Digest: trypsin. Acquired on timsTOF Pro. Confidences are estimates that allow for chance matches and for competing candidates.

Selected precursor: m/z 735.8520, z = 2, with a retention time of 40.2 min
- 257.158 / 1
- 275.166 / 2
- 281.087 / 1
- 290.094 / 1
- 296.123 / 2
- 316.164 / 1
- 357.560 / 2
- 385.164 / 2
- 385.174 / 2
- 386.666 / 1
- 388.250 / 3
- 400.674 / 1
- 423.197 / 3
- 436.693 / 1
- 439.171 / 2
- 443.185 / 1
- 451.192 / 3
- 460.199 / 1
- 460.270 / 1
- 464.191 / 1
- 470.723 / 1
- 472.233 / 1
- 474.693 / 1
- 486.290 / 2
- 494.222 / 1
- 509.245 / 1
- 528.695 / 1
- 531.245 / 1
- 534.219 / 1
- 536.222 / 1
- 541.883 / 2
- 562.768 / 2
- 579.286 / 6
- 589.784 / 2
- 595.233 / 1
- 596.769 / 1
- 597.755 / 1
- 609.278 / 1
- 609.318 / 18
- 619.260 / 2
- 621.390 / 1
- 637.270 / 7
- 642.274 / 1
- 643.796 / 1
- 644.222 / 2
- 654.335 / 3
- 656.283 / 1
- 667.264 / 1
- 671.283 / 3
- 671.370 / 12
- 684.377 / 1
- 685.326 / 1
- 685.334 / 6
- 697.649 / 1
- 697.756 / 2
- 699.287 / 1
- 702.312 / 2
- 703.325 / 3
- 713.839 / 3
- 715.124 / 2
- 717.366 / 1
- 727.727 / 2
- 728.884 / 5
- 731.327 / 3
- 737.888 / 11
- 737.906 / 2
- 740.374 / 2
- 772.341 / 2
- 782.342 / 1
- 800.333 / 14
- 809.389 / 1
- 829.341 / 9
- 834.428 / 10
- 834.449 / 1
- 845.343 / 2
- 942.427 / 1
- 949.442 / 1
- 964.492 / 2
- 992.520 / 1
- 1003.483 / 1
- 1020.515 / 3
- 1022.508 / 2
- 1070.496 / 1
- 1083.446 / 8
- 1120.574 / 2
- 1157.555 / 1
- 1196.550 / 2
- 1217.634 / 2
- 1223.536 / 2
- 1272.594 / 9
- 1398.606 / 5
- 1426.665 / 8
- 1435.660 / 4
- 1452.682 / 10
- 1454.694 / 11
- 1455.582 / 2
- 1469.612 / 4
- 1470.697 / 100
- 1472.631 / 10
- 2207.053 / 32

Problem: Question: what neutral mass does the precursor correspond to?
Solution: From (m/z − 1.00728) × 2 we get 1469.689 Da.

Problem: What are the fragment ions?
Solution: 388.250 y3, 671.370 y6, 834.428 y7, 1020.515 y8, 1157.555 y9, 579.286 y9^2, 1272.594 y10, 685.334 y11^2, 451.192 b4, 637.270 b5, 800.333 b6, 400.674 b6^2, 1083.446 b9, 1196.550 b10, 257.158 y2-H2O, 654.335 y6-NH3, 1003.483 y8-NH3, 296.123 b3-H2O, 619.260 b5-H2O, 423.197 a4, 609.278 a5, 772.341 a6, 1470.697 parent, 439.171 DHW internal, 536.222 PDHW internal, 699.287 PDHWY internal

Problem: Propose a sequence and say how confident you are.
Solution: TPDHWYPADLQK
Probability: 99%

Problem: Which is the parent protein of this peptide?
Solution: glutathione transferase (LOC113064100, A0A6P6M3K3, Carassius auratus), residues 97 to 108 (not unique: other genes encoding it, 8).

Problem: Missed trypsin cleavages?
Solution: None.

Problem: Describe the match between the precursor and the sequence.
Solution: With a calculated m/z of 735.8542, the error comes to -3.0 ppm.